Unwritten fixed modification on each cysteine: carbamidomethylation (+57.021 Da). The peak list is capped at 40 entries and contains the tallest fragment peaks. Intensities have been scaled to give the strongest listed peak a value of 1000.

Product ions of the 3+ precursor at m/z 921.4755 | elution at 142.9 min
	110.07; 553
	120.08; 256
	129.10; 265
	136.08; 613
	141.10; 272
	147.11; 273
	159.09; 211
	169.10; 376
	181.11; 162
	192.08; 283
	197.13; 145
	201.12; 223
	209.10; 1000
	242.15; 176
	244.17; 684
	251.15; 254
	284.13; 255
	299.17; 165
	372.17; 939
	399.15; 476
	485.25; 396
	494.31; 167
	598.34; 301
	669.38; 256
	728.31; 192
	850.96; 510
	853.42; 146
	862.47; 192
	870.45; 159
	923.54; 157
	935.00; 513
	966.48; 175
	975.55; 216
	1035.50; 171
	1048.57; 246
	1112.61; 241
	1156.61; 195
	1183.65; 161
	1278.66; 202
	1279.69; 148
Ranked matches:
  AHYLLAGSGISADDIEDELNAIHIPK 90%
PTMs: none
Error: +4.5 ppm
Intensity explained: 55%
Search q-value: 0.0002
Precursor neutral mass: 2761.405 Da
Assignments: 110.07: imm. H, 129.10: y1-H2O, 136.08: imm. Y, 147.11: y1, 181.11: a2, 201.12: int. IS, 209.10: b2, 242.15: int. LAG, 244.17: y2, 251.15: int. IH, 299.17: int. LNA, 372.17: b3, 485.25: b4, 494.31: y4, 598.34: b5, 669.38: b6, 870.45: b9, 1278.66: y11

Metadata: Sample: Candida albicans. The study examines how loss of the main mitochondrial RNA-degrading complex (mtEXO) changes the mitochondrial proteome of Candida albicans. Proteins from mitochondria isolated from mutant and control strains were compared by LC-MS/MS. enzyme=trypsin. The measurements used LTQ Orbitrap Elite as the mass spectrometer and HCD for fragmentation.